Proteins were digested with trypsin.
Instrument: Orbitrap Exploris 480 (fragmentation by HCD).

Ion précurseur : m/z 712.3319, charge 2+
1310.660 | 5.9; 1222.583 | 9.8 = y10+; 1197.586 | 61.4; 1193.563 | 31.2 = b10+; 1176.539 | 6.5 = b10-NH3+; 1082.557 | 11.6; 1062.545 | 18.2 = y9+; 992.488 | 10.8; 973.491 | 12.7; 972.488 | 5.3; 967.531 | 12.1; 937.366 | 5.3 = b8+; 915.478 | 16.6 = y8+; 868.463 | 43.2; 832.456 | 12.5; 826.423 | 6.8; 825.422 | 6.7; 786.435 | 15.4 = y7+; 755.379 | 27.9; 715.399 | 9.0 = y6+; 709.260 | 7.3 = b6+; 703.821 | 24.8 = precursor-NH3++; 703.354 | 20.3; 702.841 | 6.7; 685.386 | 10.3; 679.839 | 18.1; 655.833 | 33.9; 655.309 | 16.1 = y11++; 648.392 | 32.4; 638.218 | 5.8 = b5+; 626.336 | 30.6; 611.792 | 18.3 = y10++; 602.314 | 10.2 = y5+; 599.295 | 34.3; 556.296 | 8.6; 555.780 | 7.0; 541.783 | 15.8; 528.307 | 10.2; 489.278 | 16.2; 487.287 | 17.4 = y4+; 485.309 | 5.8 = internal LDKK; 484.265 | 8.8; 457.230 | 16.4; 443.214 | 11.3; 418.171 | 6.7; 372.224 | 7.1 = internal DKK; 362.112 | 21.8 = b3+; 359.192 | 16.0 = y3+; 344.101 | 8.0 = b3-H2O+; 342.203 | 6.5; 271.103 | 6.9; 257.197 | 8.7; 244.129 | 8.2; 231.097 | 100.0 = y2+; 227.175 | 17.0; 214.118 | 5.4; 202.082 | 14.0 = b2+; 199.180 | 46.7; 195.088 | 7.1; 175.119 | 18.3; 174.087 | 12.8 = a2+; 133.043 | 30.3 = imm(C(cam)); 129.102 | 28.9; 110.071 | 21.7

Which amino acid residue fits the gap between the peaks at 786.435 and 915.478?
The peaks are 129.043 apart, matching glutamate (E) with residue mass 129.043.

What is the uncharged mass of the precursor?
1422.649 Da, i.e. (m/z − 1.00728) × 2.

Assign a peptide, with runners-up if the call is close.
{"NSC(cam)FEALDKKPD": "almost certain, 99%"}
Likely interfering peptide: IIDDVLEHGKER [z=2] - y1+ at 175.119; b2+ at 227.175; b3+ at 342.203; b4+ at 457.230; y4+ at 489.278; b5+ at 556.296; y5+ at 626.336; y6+ at 755.379; y7+ at 868.463; y8+ at 967.531; y9+ at 1082.557; y10+ at 1197.586; y11+ at 1310.660